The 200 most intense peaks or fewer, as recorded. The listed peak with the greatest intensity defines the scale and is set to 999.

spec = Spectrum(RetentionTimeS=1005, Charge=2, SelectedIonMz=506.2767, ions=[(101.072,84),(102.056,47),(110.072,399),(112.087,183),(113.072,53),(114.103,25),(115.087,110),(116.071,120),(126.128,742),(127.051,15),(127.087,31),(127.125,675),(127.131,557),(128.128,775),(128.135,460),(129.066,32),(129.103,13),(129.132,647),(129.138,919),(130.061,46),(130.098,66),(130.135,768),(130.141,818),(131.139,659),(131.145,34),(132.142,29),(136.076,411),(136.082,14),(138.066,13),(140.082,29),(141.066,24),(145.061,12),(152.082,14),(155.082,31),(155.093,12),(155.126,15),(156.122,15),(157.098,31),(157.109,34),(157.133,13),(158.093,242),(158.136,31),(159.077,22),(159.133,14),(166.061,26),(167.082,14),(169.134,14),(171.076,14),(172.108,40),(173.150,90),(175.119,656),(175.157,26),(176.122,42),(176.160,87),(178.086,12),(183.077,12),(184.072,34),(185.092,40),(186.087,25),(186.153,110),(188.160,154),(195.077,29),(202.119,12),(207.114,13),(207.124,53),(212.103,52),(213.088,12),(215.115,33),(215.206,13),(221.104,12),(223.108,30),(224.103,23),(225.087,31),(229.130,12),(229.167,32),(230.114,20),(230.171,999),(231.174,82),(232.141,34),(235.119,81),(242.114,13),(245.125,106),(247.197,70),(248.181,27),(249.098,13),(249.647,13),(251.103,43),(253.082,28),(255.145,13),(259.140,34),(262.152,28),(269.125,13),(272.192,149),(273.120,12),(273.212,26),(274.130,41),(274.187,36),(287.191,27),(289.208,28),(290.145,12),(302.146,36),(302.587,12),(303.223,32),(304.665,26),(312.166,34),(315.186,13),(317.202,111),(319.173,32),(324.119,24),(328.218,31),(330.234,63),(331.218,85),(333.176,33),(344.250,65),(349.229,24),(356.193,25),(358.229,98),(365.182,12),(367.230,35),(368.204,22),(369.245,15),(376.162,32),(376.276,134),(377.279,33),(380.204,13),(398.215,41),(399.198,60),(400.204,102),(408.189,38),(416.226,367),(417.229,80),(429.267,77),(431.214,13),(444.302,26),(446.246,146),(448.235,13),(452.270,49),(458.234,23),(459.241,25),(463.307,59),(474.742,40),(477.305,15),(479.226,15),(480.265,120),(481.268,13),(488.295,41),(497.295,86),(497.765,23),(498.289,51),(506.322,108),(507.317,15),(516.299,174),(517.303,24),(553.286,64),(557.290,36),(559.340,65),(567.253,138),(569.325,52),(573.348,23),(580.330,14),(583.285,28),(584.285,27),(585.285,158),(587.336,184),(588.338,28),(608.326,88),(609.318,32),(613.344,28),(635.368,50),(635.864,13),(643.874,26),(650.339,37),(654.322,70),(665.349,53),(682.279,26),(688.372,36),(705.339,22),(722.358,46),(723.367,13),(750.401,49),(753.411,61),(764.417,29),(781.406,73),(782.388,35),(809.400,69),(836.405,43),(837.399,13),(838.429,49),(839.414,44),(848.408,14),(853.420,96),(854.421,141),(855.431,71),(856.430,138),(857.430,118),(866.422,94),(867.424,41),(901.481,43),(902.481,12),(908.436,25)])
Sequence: (tmt)-QASAYSR 0.98
Mods: a TMT 6/10/11-plex tag on the N-terminus
Formula: C40[13C]4H71N12[15N]O14
Precursor error: +4.0 ppm
Explained intensity: 60%
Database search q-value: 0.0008
Source protein: Transforming growth factor-beta-induced protein ig-h3 (Tgfbi, P82198)
Location: 656-662
Taxon: Mus musculus
Matched peaks: 101.07 -> imm(Q); 112.09 -> imm(R-NH3); 126.13 -> reporter; 127.13 -> reporter; 127.13 -> reporter; 128.13 -> reporter; 128.14 -> reporter; 129.13 -> reporter; 129.14 -> reporter; 130.14 -> reporter; 130.14 -> reporter; 131.14 -> reporter; 131.15 -> reporter; 132.14 -> reporter 13C; 136.08 -> imm(Y); 157.11 -> y1-H2O+; 158.09 -> y1-NH3+; 175.12 -> y1+; 176.12 -> y1+ 13C; 212.10 -> int ASA-H2O; 230.11 -> int ASA; 230.17 -> cleaved tag; 231.17 -> cleaved tag 13C; 245.13 -> y2-NH3+; 262.15 -> y2+; 330.23 -> a1+; 358.23 -> b1+; 408.19 -> y3-NH3+; 429.27 -> b2+; 479.23 -> y4-NH3+; 497.77 -> precursor-NH3++; 498.29 -> b3-H2O+; 516.30 -> b3+; 517.30 -> b3+ 13C; 559.34 -> a4+; 569.33 -> b4-H2O+; 583.29 -> y5+; 587.34 -> b4+; 588.34 -> b4+ 13C; 654.32 -> y6+; 750.40 -> b5+

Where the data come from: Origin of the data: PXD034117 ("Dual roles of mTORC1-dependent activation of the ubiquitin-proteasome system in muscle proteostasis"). Biological source: Mus musculus. Sample details: material: skeletal muscle. Digestion of the proteins employed trypsin. The mass spectrometer was Q Exactive HF.